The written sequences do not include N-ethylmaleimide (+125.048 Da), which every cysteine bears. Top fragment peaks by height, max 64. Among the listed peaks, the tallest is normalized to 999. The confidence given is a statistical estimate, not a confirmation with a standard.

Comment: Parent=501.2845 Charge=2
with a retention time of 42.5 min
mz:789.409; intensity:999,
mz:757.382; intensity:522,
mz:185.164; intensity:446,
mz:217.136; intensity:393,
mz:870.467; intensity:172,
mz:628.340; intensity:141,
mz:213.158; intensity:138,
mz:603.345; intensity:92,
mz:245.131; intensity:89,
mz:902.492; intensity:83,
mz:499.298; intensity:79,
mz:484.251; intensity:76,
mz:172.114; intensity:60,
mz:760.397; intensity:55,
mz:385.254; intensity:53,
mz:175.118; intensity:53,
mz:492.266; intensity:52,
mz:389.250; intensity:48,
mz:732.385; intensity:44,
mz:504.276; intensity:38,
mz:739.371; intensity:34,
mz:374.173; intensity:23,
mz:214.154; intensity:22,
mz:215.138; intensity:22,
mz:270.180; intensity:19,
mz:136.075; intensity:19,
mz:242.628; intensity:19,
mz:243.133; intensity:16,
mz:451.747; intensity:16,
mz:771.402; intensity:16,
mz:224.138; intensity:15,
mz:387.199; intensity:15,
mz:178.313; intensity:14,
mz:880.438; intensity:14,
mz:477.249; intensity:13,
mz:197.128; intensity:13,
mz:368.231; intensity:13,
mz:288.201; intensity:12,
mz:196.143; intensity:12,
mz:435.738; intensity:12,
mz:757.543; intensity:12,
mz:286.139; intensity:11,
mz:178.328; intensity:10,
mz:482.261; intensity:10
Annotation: 175.118 (y1+); 288.201 (y2+); 389.250 (y3+); 504.276 (y4+); 603.345 (y5+); 732.385 (y6+); 789.409 (y7+); 902.492 (y8+); 451.747 (y8++); 213.158 (b2+); 270.180 (b3+); 771.402 (y7-H2O+); 185.164 (a2+); 197.128 (int TL-H2O); 215.138 (int TL); 286.139 (int GEV)
Proposed sequence: VIGEVDTLR [confident]
Calculated mass: 1000.5553 Da | Cleavages seen: 8 of 8 | Organism: Rhodotorula toruloides | Order not shown by the fragments: none
Probably mixed in: MLEENPLR, 2+, precursor 501.26. Ions: 245.131 (b2+); 374.173 (b3+); 385.254 (y3+); 499.298 (y4+); 628.340 (y5+); 757.382 (y6+); 870.467 (y7+)

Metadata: The study covers Yarrowia lipolytica and Rhodotorula toruloides. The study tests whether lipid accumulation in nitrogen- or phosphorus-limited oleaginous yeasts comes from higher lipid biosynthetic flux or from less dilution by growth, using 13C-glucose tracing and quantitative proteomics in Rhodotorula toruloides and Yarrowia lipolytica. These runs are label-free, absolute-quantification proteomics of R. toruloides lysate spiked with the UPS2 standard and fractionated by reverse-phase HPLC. Recorded for this sample: strain: IFO0880; material: cells; method: label-free data-dependent acquisition, Orbitrap Fusion Lumos. Proteins were cut into peptides with trypsin. Fragmentation by HCD.